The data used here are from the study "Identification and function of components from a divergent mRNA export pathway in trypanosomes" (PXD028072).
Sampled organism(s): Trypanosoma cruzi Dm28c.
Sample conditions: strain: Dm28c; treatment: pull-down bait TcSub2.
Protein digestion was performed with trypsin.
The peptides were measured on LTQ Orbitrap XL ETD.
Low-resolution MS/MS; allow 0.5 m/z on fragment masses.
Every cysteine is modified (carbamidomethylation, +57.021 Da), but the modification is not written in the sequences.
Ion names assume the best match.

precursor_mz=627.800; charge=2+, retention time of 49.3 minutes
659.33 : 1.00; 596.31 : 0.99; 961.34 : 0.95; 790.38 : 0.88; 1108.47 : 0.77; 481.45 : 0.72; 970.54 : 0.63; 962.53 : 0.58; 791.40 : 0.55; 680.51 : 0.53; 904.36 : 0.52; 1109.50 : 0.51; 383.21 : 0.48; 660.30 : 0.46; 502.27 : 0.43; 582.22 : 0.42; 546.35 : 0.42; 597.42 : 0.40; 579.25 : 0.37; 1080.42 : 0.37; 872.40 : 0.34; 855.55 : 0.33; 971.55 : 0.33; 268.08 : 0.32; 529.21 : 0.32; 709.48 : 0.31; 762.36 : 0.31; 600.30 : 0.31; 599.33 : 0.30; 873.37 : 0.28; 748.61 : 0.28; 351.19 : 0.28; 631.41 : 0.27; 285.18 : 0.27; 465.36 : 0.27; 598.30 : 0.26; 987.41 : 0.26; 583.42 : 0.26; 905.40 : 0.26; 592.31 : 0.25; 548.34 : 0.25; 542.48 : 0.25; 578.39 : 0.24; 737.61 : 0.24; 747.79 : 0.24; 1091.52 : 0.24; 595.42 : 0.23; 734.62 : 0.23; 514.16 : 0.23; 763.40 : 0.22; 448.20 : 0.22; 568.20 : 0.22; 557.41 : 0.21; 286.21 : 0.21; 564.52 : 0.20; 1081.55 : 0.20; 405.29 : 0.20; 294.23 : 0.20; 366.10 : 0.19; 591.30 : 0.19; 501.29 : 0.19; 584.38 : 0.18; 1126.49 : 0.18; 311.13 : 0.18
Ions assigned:
* 294.23 = y2 +FK
* 351.19 = y3 +G
* 465.36 = y4 +N
* 596.31 = y5 +M
* 709.48 = y6 +I
* 872.40 = y7 +Y
* 987.41 = y8 +D
* 268.08 = b2 +(pyro)-QR
* 383.21 = b3 +D
* 546.35 = b4 +Y
* 659.33 = b5 +I
* 790.38 = b6 +M
* 904.36 = b7 +N
* 961.34 = b8 +G
* 1108.47 = b9 +F
* 448.20 = y4-NH3
* 1126.49 = y9-NH3
* 366.10 = b3-NH3
* 529.21 = b4-NH3
* 1091.52 = b9-NH3
* 597.42 = y5 M+1
* 660.30 = b5 M+1
* 791.40 = b6 M+1
* 905.40 = b7 M+1
* 962.53 = b8 M+1
* 1109.50 = b9 M+1
Plausible peptides:
1. (pyro)-QRDYIMNGFK | 0.99
Chemical formula: C56H83N15O16S; Theoretical neutral mass: 1253.5863 Da; Explained intensity: 52%; Bond coverage: 8 of 9; Protein match: RNA helicase (TCDM_06371, V5BL56); Location: 407-416; Measured neutral mass: 1253.585 Da; Residues the ladder does not order: Q1-R2